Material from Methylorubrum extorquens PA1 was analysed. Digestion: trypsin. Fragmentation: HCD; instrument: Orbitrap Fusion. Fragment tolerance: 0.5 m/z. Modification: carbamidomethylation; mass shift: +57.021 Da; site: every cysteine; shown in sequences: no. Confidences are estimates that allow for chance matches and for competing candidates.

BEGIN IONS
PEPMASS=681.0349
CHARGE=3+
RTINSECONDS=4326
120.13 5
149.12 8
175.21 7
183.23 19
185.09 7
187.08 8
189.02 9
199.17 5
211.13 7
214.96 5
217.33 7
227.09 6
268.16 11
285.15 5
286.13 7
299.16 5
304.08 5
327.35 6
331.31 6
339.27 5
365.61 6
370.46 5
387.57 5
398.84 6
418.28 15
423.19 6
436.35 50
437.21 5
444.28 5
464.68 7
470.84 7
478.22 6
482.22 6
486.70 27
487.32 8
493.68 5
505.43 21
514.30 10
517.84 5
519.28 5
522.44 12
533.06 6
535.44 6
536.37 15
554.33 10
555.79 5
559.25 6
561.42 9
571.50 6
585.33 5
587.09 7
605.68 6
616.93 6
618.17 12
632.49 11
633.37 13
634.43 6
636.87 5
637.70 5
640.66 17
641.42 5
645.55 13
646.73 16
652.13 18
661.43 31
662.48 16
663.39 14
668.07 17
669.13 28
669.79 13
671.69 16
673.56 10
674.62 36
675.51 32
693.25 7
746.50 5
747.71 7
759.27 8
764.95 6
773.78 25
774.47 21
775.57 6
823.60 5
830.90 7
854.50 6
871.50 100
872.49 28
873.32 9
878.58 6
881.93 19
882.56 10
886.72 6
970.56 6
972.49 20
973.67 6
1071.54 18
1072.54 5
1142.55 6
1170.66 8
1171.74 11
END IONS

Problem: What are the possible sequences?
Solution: TFHQPFVDVVPIGVGATTR, confident

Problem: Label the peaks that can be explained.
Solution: 120.13 Imm-F; 175.21 y1+; 436.35 y9++; 486.70 b8++; 487.32 y5-H2O+; 505.43 y5+; 514.30 b4+; 535.44 y11++; 536.37 b9++; 633.37 y13-H2O++; 661.43 y7+; 662.48 y7+ 13C; 774.47 y8+; 775.57 y8+ 13C; 871.50 y9+; 872.49 y9+ 13C; 972.49 b8+; 973.67 b8+ 13C; 1071.54 b9+; 1072.54 b9+ 13C; 1170.66 b10+

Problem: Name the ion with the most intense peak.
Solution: What appears at m/z 871.50 is y9+, namely the last 9 residues (PIGVGATTR), charge 1+.

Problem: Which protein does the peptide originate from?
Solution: Light-independent protochlorophyllide reductase subunit B (bchB, A0AAX3WHG1), residues 231 to 249.

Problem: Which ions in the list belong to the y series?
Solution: y1, y5, y7, y8, y9 and y11.